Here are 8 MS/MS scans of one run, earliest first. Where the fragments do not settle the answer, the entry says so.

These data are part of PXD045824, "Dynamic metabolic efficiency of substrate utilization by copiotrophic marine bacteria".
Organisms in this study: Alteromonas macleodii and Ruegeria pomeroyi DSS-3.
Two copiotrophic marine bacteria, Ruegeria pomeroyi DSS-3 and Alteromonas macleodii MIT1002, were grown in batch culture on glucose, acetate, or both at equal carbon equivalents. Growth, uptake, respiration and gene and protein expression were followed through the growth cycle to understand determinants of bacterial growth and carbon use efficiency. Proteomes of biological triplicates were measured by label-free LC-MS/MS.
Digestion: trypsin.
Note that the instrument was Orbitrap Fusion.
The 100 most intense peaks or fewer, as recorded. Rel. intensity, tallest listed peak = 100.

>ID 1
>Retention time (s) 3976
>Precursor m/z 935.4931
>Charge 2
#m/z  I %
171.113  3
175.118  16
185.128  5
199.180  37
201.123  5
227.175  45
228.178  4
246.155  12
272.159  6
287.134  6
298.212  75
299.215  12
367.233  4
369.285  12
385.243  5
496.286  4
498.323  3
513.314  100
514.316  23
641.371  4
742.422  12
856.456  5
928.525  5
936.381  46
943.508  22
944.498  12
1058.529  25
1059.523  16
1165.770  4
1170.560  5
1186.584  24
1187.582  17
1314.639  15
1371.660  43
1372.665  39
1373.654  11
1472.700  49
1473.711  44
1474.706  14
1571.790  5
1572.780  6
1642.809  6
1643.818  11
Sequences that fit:
#1 IIAVTGQQDSNTQPGLAR as its M+1 isotope, 0.90
Modified residues: none; Share of listed intensity explained: 87%; Order taken from the database: P14-L16
Fragment annotation:
| m/z | ion |
|---|---|
| 171.113 | int(AV) |
| 175.118 | y1+ |
| 185.128 | int(IA) |
| 199.180 | a2+ |
| 201.123 | int(VT) |
| 227.175 | b2+ |
| 228.178 | b2+ iso1 |
| 246.155 | y2+ |
| 272.159 | int(AVT) |
| 287.134 | int(TGQ) |
| 298.212 | b3+ |
| 299.215 | b3+ iso1 |
| 385.243 | int(IAVT) |
| 496.286 | y5-NH3+ |
| 498.323 | b5+ |
| 513.314 | y5+ |
| 514.316 | y5+ iso1 |
| 641.371 | y6+ |
| 742.422 | y7+ |
| 856.456 | y8+ |
| 943.508 | y9+ |
| 1058.529 | y10+ |
| 1059.523 | y10+ iso1 |
| 1186.584 | y11+ |
| 1187.582 | y11+ iso1 |
| 1314.639 | y12+ |
| 1371.660 | y13+ |
| 1372.665 | y13+ iso1 |
| 1472.700 | y14+ |
| 1473.711 | y14+ iso1 |
| 1474.706 | y14+ iso2 |
| 1571.790 | y15+ |
| 1642.809 | y16+ |
| 1643.818 | y16+ iso1 |

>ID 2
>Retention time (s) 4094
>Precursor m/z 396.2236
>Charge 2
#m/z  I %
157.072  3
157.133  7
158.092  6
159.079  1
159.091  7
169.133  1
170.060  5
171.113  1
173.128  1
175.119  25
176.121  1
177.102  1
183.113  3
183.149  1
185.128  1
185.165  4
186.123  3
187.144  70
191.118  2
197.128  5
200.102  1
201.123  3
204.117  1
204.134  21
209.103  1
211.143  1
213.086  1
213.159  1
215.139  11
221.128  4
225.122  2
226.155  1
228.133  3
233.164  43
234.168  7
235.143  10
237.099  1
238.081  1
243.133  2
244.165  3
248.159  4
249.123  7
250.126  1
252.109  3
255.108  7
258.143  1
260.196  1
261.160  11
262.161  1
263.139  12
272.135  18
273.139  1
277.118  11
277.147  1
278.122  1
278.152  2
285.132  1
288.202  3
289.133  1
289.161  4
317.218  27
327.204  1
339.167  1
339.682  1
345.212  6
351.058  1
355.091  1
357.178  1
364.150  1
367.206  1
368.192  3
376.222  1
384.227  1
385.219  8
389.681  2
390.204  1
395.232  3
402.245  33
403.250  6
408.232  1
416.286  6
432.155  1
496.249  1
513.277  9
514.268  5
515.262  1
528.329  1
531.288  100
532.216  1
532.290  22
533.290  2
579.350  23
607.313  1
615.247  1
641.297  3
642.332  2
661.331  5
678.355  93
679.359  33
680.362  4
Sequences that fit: none found

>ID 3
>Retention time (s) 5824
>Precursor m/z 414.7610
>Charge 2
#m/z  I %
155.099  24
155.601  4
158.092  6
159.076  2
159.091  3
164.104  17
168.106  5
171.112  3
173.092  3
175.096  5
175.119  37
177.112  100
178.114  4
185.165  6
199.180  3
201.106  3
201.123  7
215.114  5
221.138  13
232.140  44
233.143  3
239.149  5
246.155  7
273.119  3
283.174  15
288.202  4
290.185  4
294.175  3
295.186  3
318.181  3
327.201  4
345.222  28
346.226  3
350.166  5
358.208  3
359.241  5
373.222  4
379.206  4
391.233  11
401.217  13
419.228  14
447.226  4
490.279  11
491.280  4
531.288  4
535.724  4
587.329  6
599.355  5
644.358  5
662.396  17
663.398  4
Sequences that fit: no peptide assigned

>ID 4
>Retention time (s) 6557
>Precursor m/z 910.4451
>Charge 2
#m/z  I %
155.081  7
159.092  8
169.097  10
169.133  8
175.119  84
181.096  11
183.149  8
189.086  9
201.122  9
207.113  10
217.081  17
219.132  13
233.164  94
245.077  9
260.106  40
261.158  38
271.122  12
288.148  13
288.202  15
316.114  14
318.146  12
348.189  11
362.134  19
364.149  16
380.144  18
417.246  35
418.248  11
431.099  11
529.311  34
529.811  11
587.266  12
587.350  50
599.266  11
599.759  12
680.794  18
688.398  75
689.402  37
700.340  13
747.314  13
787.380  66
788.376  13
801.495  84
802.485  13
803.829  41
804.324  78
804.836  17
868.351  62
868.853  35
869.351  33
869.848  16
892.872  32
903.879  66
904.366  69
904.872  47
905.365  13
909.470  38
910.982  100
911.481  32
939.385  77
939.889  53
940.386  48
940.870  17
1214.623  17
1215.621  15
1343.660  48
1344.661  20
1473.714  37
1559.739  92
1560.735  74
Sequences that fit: unknown

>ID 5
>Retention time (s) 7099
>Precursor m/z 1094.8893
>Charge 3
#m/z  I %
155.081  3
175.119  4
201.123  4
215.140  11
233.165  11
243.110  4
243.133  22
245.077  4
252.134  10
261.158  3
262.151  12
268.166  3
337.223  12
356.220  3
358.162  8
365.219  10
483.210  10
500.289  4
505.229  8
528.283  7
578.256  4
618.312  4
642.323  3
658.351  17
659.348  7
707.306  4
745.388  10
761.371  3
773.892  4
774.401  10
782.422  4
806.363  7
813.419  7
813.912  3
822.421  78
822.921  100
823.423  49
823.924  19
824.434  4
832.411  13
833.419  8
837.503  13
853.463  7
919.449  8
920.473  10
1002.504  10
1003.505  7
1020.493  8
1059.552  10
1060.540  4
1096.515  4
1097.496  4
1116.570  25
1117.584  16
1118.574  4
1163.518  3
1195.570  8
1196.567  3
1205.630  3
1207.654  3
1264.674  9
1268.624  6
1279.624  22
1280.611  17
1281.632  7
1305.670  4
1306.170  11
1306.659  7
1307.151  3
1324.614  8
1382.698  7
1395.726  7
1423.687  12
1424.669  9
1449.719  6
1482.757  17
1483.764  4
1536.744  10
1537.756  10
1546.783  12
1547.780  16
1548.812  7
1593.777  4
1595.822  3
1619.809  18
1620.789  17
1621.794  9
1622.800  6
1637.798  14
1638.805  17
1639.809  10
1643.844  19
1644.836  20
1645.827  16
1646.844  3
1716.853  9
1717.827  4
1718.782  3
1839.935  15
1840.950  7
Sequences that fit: unidentified
Some peaks fit a peptide that may have been co-isolated: IELSSTTQTEINQPFISMGANGQPLHLVMK/3 at m/z 1095.56, with b2+ 243.133, b3+ 356.220, y7+ 837.503, y11+ 1207.654, y13+ 1395.726, y14+ 1482.757

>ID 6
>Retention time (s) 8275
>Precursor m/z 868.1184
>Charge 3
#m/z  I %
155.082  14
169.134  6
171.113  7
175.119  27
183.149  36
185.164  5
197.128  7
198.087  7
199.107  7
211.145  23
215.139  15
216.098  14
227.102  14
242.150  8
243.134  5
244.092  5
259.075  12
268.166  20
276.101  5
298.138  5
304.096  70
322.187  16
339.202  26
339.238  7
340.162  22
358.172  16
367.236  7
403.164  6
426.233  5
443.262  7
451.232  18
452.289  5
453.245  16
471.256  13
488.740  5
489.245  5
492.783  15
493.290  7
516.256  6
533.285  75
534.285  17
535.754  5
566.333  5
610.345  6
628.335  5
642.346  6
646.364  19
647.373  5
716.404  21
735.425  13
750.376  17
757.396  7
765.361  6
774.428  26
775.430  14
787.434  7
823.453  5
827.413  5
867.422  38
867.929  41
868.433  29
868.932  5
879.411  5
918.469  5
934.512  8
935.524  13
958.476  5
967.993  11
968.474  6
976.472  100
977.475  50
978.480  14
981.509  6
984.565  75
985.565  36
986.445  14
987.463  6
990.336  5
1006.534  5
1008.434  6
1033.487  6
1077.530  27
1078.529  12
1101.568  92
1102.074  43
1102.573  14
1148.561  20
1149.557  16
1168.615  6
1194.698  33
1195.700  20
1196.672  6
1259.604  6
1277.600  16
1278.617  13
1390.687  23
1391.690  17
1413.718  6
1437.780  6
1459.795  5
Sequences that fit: no reliable match
Some peaks fit a peptide that may have been co-isolated: AANTILAAGDTLVIEATPEALDEFR/3 at m/z 867.78, with y1+ 175.119, y2+ 322.187, b4+ 358.172, y3+ 451.232, b5+ 471.256, y6+ 750.376, y8+ 976.472, y10+ 1148.561, y11+ 1277.600, y12+ 1390.687

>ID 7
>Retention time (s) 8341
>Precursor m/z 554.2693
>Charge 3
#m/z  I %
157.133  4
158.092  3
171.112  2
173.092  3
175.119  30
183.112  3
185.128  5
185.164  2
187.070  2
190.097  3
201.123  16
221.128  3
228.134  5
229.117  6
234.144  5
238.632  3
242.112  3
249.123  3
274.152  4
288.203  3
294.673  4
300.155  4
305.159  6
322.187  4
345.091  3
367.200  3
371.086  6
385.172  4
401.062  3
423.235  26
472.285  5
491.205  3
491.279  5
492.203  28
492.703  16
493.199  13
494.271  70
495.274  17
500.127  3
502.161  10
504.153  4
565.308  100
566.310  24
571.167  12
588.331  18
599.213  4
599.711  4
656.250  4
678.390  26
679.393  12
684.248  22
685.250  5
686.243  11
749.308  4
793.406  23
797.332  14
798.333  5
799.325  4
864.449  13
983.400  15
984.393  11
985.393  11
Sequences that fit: none found

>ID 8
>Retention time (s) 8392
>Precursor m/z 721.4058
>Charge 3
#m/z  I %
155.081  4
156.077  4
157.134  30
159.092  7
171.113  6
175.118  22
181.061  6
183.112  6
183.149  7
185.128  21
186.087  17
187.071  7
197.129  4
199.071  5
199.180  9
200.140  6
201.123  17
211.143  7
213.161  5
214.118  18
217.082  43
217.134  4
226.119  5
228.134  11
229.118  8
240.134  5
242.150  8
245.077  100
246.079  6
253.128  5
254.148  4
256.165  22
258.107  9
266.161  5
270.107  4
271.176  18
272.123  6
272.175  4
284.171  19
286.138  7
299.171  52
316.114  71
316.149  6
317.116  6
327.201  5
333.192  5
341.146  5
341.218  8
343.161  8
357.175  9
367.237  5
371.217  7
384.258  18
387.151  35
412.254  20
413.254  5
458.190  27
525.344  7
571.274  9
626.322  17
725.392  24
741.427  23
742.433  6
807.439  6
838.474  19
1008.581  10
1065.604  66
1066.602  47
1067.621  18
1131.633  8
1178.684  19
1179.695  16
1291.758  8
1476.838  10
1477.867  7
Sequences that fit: no confident match